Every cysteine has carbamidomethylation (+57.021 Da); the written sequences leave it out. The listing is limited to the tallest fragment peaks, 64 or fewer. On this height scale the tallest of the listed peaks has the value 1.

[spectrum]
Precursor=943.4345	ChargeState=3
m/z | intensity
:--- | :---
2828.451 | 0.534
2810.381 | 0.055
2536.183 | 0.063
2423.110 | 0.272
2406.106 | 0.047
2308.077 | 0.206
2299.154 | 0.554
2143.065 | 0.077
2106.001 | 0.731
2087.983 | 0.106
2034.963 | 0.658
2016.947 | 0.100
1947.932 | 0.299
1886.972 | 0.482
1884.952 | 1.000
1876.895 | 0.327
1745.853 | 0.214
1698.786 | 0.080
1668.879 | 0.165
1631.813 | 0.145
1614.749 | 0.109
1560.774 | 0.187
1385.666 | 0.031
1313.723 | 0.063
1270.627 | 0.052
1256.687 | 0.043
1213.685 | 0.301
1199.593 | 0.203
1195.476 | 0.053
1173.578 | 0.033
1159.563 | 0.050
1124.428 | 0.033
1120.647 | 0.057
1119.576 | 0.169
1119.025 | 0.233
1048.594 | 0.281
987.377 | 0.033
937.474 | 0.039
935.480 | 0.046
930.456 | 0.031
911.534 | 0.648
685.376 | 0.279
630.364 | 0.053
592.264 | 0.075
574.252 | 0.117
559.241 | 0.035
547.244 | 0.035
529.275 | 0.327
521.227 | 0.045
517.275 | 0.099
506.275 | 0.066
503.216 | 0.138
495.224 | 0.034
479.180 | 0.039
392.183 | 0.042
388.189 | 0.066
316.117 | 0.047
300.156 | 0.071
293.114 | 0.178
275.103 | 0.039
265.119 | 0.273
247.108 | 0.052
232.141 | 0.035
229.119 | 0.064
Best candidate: EYLDAMASAMNASCGHAHPALIAAAER (99%)
Modified residues: only the fixed ones | Calculated mass: 2827.2840 Da | Precursor error: -0.8 ppm | Matched intensity: 52% | Cleavages seen: 16 of 26 | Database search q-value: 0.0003 | Observed mass: 2827.282 Da | Order not fixed by the main ion series: E1-Y2, S13-G15, H16-A17, P19-L21, A23-R27
Fragment ions: {"int(LD)": 229.119, "a2+": 265.119, "b2-H2O+": 275.103, "b2+": 293.114, "int(LDA)": 300.156, "b3-H2O+": 388.189, "int(YLD)": 392.183, "b4-H2O+": 503.216, "y5+": 517.275, "b4+": 521.227, "b5-H2O+": 574.252, "b5+": 592.264, "y6+": 630.364, "y9+": 911.534, "y10+": 1048.594, "y22++": 1119.025, "y12+": 1256.687, "y15+": 1560.774, "y16+": 1631.813, "y17+": 1745.853, "y18+": 1876.895, "y19+": 1947.932, "y20-H2O+": 2016.947, "y20+": 2034.963, "y21-H2O+": 2087.983, "y21+": 2106.001, "y23+": 2308.077, "y24+": 2423.110, "y25+": 2536.183}

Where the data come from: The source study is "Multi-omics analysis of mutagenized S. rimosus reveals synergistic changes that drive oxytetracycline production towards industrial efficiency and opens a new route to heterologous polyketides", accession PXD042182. The sample comes from Streptomyces rimosus subsp. rimosus. Glass-bead lysis in ammonium bicarbonate, trifluoroethanol, DTT/iodoacetamide, trypsin digestion, SepPak cleanup; nanoLC C18 67 min gradient on Q Exactive Plus, data-dependent top 10 HCD; MaxQuant label-free quantification. Sample details: material: cells. Protein digestion was performed with trypsin. The peak lists were processed by MaxQuant, which moves fragments of known charge to their 1+ m/z.